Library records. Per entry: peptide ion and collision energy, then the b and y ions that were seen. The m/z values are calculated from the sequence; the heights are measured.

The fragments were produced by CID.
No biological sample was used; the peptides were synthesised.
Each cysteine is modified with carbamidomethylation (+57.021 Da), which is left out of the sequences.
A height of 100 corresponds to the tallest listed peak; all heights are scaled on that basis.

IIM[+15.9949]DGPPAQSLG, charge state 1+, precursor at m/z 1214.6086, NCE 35
572.304 3 y6
643.312 2 b6
669.357 72 y7
726.378 33 y8
740.365 1 b7
811.402 33 b8
841.405 13 y9
939.460 92 b9
988.440 37 y10
1026.492 41 b10
1101.525 2 y11
1139.577 100 b11

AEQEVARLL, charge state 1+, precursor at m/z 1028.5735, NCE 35
329.146 2 b3
401.287 3 y3
458.188 11 b4
472.324 3 y4
557.257 8 b5
571.393 32 y5
628.294 6 b6
700.435 5 y6
784.395 62 b7
828.494 100 y7
897.479 25 b8
957.536 2 y8

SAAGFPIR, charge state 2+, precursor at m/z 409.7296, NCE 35
159.076 41 b2
175.119 3 y1
230.114 23 b3
266.666 5 y4^2
287.135 15 b4
288.203 3 y2
295.176 2 y5^2
330.695 42 y6^2
366.214 7 y7^2
385.256 68 y3
434.203 34 b5
531.256 1 b6
532.324 28 y4
589.346 57 y5
644.340 2 b7
660.383 100 y6

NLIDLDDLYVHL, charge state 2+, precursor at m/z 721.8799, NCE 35
228.134 9 b2
269.161 10 y2
341.218 33 b3
368.229 5 y3
456.245 13 b4
494.261 3 y8^2
531.293 54 y4
551.774 7 y9^2
569.329 18 b5
608.316 24 y10^2
644.377 10 y5
656.333 100 b11^2
664.858 25 y11^2
684.356 19 b6
759.404 13 y6
799.383 5 b7
874.430 38 y7
912.467 22 b8
987.515 24 y8
1075.531 6 b9
1102.542 89 y9
1174.599 8 b10
1215.626 61 y10
1311.658 3 b11

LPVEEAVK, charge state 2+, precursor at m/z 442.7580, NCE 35
147.113 1 y1
211.144 5 b2
310.213 1 b3
317.218 2 y3
337.690 3 y6^2
386.216 100 y7^2
575.304 7 y5
674.372 21 y6
738.403 2 b7
771.425 13 y7

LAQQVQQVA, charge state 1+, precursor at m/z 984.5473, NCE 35
441.246 1 b4
445.241 2 y4
540.314 5 b5
668.373 10 b6
672.367 2 y6
796.431 22 b7
800.426 1 y7
895.500 100 b8